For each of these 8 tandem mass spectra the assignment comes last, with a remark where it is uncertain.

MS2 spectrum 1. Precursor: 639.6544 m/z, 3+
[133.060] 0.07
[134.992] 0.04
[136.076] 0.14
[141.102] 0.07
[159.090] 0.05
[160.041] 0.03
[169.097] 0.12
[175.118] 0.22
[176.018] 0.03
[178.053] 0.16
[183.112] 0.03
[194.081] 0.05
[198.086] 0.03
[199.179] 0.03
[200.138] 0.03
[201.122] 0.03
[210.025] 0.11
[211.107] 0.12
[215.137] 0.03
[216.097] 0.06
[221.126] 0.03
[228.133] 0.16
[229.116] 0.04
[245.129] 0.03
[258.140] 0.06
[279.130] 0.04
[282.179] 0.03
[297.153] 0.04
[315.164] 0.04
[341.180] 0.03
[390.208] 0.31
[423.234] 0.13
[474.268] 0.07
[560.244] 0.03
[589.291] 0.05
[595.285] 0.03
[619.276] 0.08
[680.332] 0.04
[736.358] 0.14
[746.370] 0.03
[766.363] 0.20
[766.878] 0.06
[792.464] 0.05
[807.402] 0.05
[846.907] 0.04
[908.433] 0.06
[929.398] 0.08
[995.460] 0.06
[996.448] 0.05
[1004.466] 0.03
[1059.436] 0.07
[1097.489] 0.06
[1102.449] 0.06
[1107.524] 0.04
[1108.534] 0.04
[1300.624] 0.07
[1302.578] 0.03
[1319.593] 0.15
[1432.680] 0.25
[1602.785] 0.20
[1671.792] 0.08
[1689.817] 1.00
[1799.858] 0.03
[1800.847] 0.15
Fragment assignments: none
Sequence: unassigned

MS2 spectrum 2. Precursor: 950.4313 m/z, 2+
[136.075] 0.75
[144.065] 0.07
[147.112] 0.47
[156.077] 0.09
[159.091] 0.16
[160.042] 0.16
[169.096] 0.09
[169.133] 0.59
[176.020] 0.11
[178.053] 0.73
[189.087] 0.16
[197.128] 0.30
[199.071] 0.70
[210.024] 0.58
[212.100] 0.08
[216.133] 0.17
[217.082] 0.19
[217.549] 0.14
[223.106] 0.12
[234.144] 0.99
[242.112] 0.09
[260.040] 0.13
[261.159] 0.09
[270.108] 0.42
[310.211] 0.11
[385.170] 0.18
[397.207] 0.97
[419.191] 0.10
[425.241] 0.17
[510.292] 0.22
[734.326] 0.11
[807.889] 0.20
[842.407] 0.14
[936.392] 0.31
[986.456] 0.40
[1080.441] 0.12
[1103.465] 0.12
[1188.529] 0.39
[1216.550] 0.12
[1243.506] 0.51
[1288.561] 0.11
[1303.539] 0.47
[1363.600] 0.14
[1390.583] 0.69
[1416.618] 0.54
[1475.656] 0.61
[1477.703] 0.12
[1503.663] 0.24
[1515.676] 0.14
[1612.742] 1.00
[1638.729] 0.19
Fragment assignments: y1 147.112 | y2 234.144 | y3 397.207 | y4 510.292 | y10 1188.529 | y11 1303.539 | y12 1416.618 | y13 1515.676 | y14 1612.742 | y15^2 842.407 | b2 217.082 | b4 385.170 | b9 936.392 | b11 1080.441 | b12 1243.506 | b13 1390.583 | b14 1503.663 | y2-H2O 216.133 | b2-H2O 199.071 | b3-H2O 270.108 | a2 189.087 | a14 1475.656 | internal-AP 169.096 | internal-PV-CO 169.133 | internal-PV 197.128 | internal-FI 261.159 | internal-PVL 310.211 | internal-PVLD 425.241 | Y immonium 136.075
Sequence: DTAPVLDSDGSYFIYSK with a sodium ion in place of a proton (+21.982 Da) (unlocalised) (prob. 0.90)

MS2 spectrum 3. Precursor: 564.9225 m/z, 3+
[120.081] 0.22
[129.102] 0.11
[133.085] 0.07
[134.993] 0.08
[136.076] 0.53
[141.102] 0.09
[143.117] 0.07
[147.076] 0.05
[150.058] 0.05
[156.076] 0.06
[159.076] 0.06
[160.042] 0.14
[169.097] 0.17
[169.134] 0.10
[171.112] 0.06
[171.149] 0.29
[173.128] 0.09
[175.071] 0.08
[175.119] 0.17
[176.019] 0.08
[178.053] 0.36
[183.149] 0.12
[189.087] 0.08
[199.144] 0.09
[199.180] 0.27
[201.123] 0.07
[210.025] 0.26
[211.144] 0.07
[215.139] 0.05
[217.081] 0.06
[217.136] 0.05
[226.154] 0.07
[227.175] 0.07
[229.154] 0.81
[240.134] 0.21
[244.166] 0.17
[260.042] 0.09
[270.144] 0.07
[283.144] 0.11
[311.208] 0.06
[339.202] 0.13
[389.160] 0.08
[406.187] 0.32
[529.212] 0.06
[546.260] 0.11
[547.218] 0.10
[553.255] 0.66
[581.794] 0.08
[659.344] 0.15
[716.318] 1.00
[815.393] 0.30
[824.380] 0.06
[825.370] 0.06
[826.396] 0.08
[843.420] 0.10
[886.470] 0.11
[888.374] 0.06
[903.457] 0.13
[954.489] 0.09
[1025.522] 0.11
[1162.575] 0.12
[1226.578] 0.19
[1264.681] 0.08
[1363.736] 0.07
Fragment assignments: y1 175.119 | y3 406.187 | y4 553.255 | y5 716.318 | y6 815.393 | b2 175.071 | y3-NH3 389.160 | b3-H2O 270.144 | a2 147.076 | F immonium 120.081 | Y immonium 136.076
Sequence: SSLTSEDSAVYFC(cam)AR (prob. 0.90)

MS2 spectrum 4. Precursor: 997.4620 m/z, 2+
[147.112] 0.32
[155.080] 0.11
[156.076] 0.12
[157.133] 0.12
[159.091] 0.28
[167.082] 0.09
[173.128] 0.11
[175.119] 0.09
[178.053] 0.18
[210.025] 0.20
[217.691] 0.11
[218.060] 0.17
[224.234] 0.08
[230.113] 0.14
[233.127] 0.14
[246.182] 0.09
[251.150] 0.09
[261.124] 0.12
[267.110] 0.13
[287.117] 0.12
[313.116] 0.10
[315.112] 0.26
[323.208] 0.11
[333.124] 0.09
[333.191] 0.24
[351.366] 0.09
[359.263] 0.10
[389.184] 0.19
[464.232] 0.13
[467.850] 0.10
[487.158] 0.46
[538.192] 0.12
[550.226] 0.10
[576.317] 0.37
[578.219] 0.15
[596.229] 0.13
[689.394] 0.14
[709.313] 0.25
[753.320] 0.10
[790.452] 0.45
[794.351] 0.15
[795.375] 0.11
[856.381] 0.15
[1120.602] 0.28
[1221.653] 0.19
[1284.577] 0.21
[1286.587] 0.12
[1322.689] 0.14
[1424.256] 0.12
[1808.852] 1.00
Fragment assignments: y1 147.112 | y2 333.191 | y3 464.232 | y6 794.351 | b5 596.229 | b6 709.313 | b7 856.381 | b11 1286.587 | b5-H2O 578.219 | W immonium 159.091
Sequence: EEAEHLFETLSDQMWK via the M+1 peak (prob. 0.90)

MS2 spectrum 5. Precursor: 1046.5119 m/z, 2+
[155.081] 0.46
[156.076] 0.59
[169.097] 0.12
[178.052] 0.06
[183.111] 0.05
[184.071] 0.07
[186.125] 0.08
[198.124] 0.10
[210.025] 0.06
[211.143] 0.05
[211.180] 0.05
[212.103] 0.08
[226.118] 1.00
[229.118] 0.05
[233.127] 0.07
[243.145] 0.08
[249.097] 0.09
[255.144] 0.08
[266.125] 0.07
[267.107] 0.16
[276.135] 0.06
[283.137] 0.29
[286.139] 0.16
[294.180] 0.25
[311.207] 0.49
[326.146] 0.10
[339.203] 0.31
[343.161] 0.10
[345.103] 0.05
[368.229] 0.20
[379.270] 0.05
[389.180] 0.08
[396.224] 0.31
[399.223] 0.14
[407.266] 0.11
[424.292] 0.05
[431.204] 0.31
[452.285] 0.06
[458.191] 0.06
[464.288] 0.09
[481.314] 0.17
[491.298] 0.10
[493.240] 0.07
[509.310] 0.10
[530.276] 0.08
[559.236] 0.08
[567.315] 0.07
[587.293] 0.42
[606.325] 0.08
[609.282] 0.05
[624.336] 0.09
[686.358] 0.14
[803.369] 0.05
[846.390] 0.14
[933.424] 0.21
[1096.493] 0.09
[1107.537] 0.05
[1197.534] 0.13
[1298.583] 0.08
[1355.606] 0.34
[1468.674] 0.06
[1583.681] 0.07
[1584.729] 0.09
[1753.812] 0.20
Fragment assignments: y1 156.076 | y3 431.204 | y4 530.276 | y5 587.293 | y6 686.358 | y7 846.390 | y8 933.424 | y9 1096.493 | y10 1197.534 | y11 1298.583 | y12 1355.606 | y13 1468.674 | y16 1753.812 | b2 155.081 | b3 226.118 | b4 339.203 | b5 396.224 | b6 509.310 | b7 624.336 | y2-H2O 266.125 | y2-NH3 267.107 | b6-H2O 491.298 | b7-H2O 606.325 | a3 198.124 | a4 311.207 | a5 368.229 | a6 481.314 | internal-PA 169.097 | internal-ID 229.118 | internal-FQ 276.135 | internal-GID 286.139 | internal-IGID 399.223 | internal-PAIGI 452.285 | internal-PAIGID 567.315
Sequence: GPAIGIDLGTTYSC(cam)VGVFQH (prob. 0.99)

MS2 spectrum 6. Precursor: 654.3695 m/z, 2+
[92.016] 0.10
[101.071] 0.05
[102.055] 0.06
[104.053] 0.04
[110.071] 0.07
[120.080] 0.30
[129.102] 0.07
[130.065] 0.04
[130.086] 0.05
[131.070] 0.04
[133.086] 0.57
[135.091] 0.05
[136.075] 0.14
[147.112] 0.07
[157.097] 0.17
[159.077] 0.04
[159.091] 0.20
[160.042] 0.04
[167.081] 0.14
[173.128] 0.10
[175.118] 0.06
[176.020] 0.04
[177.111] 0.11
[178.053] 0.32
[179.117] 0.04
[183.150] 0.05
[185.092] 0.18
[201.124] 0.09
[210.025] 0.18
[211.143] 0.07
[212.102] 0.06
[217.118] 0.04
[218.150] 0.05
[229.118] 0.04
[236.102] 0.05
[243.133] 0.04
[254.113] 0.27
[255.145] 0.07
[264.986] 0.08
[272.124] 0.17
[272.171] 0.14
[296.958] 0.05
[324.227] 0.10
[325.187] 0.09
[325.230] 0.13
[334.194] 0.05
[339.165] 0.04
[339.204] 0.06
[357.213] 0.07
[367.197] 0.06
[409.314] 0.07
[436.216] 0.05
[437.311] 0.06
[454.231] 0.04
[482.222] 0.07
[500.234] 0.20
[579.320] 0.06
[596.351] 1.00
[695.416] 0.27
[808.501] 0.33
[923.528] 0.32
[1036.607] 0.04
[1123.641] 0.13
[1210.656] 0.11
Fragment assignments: y1 175.118 | y2 272.171 | y5 596.351 | y6 695.416 | y7 808.501 | y8 923.528 | y9 1036.607 | y10 1123.641 | b2 185.092 | b3 272.124 | b5 500.234 | y2-NH3 255.145 | y5-NH3 579.320 | b2-H2O 167.081 | b3-H2O 254.113 | b4-H2O 367.197 | b5-H2O 482.222 | a2 157.097 | internal-SL-CO 173.128 | internal-LP-CO 183.150 | internal-SL 201.124 | internal-LP 211.143 | internal-PN 212.102 | internal-LD 229.118 | internal-PNL 325.187
Sequence: PSSLDLVPNLPR (prob. 0.99)

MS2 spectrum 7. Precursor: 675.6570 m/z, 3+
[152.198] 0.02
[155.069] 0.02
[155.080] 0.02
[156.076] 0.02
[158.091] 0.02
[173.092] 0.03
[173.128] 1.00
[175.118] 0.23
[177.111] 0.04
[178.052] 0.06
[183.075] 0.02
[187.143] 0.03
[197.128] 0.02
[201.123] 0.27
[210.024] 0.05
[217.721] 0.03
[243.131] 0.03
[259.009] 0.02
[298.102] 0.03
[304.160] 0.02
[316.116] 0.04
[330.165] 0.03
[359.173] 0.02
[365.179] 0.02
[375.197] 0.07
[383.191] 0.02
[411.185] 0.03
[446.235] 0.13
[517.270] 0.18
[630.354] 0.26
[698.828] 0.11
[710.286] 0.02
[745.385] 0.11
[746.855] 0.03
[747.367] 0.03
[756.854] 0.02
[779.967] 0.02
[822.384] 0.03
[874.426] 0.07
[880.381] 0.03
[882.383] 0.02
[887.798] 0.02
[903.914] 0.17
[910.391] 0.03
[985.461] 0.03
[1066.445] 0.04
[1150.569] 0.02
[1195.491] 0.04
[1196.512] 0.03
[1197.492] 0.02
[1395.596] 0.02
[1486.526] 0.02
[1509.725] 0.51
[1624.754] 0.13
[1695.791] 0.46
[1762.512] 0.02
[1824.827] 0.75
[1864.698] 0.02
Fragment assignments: none
Sequence: unassigned

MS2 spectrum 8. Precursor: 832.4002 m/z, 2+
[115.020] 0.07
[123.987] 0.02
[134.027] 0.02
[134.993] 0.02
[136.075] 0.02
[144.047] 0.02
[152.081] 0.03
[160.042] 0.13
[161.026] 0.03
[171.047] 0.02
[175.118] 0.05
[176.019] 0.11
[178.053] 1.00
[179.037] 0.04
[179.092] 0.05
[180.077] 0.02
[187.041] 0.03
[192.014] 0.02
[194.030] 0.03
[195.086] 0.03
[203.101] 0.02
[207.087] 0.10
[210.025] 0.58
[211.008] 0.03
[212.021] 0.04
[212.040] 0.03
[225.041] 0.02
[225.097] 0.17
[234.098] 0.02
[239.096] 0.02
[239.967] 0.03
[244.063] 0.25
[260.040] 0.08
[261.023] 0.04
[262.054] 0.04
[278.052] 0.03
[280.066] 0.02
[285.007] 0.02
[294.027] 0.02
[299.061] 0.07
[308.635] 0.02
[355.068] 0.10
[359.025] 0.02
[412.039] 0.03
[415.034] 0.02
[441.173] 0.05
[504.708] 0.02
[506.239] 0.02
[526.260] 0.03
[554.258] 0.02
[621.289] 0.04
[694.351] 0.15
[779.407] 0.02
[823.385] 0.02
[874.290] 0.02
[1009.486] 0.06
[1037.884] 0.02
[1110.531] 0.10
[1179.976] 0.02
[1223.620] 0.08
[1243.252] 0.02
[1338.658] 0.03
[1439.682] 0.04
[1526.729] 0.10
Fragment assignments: y1 175.118 | y5 694.351 | y8 1009.486 | y9 1110.531 | y10 1223.620 | y11 1338.658 | y12 1439.682 | y13 1526.729 | b2 225.097 | b4 441.173 | b5 554.258 | b2-H2O 207.087 | a5 526.260 | parent-H2O^2 823.385 | Y immonium 136.075
Sequence: HSTDITSLDQYVER (prob. 0.99)

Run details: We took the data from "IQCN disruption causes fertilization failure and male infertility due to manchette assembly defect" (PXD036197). The sample material stems from Mus musculus. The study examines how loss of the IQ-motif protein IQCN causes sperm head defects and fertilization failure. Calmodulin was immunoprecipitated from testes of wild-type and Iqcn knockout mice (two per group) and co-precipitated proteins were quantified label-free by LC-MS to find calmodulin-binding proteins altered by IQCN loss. Digest: trypsin. The mass spectrometer used for acquisition was Q Exactive HF. Fragment peaks have been charge-reduced to 1+ wherever their charge could be determined.